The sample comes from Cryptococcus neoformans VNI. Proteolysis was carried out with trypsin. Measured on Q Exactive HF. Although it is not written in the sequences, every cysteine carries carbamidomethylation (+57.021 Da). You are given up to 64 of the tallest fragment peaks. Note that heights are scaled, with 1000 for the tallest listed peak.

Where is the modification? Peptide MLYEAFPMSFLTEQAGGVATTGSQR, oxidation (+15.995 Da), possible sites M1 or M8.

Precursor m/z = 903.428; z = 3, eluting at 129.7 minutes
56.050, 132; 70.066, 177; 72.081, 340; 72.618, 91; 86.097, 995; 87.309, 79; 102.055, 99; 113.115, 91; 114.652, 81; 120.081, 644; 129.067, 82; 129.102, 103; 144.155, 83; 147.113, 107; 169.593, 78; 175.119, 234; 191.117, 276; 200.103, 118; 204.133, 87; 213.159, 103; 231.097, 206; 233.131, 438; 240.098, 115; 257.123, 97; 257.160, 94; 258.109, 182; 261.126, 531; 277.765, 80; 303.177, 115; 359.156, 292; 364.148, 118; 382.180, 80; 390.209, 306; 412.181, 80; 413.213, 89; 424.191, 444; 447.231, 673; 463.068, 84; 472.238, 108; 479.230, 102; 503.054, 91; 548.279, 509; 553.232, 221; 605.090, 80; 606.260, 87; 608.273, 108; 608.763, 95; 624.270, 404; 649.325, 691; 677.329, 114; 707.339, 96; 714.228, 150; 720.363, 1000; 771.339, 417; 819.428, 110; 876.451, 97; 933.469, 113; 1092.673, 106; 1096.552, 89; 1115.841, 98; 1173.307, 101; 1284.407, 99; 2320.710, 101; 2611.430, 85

Localized to M1: M(ox)LYEAFPMSFLTEQAGGVATTGSQR. Take b_2 at 261.126, b_3 at 424.191 and b_6 at 771.339: this evidence fits M1 and not M8.

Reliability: confident
Peak assignments: 720.363 y_7, 86.097 immonium L/I, 649.325 y_6, 447.231 y_4, 120.081 immonium F, 261.126 b_2, 548.279 y_5, 424.191 b_3, 233.131 a_2, 771.339 b_6, 624.270 b_5, 72.081 immonium V, 390.209 y_3, 359.156 internal TEQ, 175.119 y_1, 553.232 b_4, 231.097 internal TE, 258.109 internal EQ, 70.066 immonium P, 364.148 internal YEA, 200.103 internal QA, 303.177 y_2, 240.098 internal EQ-H2O, 677.329 internal PMSFLT, 933.469 y_10, 819.428 y_8, 472.238 internal LTEQ, 479.230 internal MSFL, 102.055 immonium E, 876.451 y_9, 257.123 internal QAG, 707.339 b_6-CH4SO, 606.260 b_5-H2O, 129.067 internal AG